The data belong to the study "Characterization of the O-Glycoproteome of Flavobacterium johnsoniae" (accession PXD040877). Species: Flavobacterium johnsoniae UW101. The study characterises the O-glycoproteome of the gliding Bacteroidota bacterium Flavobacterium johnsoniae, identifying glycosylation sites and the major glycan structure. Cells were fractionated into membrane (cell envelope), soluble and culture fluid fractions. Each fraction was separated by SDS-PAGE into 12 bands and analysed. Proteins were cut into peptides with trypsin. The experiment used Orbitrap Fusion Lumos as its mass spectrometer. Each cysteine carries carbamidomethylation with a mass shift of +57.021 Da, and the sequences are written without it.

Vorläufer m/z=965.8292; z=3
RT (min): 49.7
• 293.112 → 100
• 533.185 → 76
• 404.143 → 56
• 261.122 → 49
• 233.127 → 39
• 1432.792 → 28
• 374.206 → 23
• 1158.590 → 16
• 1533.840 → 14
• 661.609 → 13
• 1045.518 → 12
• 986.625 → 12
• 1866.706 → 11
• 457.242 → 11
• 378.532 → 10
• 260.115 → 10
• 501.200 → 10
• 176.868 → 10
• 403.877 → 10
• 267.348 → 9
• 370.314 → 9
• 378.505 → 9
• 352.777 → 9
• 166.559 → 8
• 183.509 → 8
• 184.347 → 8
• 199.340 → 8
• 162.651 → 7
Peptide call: [-17.0265]-QEYEIIPYLTETPSFDDLKELLKK
Probability: 60%
Lower-ranked matches: something unlisted 40%
Observed mass: 2894.466 Da
Fragment assignments: b4 533.19, b3 404.14, y12 1432.79, internal IPY 374.21, y13 1533.84, y8 986.63